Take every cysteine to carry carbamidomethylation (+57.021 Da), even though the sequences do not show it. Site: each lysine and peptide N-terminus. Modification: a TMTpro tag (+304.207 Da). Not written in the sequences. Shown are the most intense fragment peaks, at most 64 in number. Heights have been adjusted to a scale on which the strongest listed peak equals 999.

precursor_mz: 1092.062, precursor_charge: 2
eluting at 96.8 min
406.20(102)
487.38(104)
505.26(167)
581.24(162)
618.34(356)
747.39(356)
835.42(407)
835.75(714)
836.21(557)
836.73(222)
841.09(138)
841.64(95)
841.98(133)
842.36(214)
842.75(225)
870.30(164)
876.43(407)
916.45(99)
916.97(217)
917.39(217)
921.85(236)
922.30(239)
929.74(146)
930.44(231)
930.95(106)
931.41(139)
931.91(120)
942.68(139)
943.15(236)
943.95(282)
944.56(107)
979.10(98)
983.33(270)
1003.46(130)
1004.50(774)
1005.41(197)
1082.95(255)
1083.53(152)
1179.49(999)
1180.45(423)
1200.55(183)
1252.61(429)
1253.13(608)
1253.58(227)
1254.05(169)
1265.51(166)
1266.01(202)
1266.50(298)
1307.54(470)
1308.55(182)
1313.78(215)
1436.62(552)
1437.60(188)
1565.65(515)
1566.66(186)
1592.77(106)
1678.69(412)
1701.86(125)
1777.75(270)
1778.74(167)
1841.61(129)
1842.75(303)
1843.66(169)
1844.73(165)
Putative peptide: TVIEQ[Deamidated]QPVLCEVFCR
Conf.: high
Formula: C89[13C]7H156N22[15N]2O29S2
Theoretical neutral mass: 2182.1087 Da
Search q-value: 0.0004
Neutral mass: 2182.109 Da
Order not fixed by the main ion series: P7-V8, C10-E11, F13-R15
Peaks accounted for: [(581.24, "y4"), (870.30, "y6"), (983.33, "y7"), (1179.49, "y9"), (1307.54, "y10"), (1436.62, "y11"), (1565.65, "y12"), (1678.69, "y13"), (1777.75, "y14"), (406.20, "b1"), (505.26, "b2"), (618.34, "b3"), (747.39, "b4"), (876.43, "b5"), (1004.50, "b6"), (1200.55, "b8"), (1313.78, "b9"), (1701.86, "b12"), (487.38, "b2-H2O"), (1082.95, "precursor-H2O++"), (1005.41, "b6 M+1"), (1180.45, "y9 M+1"), (1308.55, "y10 M+1"), (1437.60, "y11 M+1"), (1566.66, "y12 M+1"), (1778.74, "y14 M+1")]

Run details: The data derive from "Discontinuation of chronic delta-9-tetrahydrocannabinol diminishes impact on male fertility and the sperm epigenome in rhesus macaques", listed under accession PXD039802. Sample source (organism): Macaca mulatta. Recorded for this sample: run type: fraction series; material: seminal fluid; mixed conditions: pre-THC, moderate THC, heavy THC and post-discontinuation samples plus pooled reference. Proteins were subjected to digestion with trypsin. Acquisition instrument: Orbitrap Fusion. Fragment m/z values are accurate only to about 0.5.